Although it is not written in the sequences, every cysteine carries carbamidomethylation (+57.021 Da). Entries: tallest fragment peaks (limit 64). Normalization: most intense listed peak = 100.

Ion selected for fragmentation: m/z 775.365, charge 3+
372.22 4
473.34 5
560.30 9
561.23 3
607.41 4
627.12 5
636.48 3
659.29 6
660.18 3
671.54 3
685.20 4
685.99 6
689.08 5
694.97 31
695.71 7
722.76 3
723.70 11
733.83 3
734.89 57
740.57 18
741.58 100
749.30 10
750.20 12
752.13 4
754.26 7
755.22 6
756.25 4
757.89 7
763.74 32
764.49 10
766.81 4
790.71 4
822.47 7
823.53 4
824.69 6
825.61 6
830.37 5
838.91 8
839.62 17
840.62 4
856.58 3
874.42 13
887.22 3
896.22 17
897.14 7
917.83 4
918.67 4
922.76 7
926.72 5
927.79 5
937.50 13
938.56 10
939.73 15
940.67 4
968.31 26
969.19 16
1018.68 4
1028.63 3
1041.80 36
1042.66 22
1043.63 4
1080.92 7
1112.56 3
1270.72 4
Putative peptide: ELFGSNPHTFTGVDYVSYYK - 99%
PTMs: none; Molecular formula: C109H150N24O33; Calculated mass: 2323.0797 Da; Share of listed intensity explained: 23%; Bond coverage: 11 of 19; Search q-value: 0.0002; Protein: F420-0--gamma-glutamyl ligase (B2M23_04005, A0AAC9QS91); Residues: 147-166; Neutral mass: 2323.073 Da; Order not shown by the fragments: E1-L2, P7-T9, F10-V13, Y18-K20
Marked peaks: y3 +YYK at 473.34; y4 +S at 560.30; y5 +V at 659.29; y6 +Y at 822.47; y7 +D at 937.50; y11(2+) at 671.54; y14(2+) +PHT at 838.91; y15(2+) +N at 896.22; y16(2+) +S at 939.73; y17(2+) +G at 968.31; y18(2+) +F at 1041.80; b3-H2O at 372.22; b10-H2O at 1112.56; y4 isotope at 561.23; y6 isotope at 823.53

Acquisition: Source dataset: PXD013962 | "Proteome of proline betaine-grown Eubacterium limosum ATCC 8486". The sample under study is from Eubacterium limosum. Cleaved with trypsin. Run on Orbitrap Fusion. MS2 resolution: low (0.5 m/z tolerance).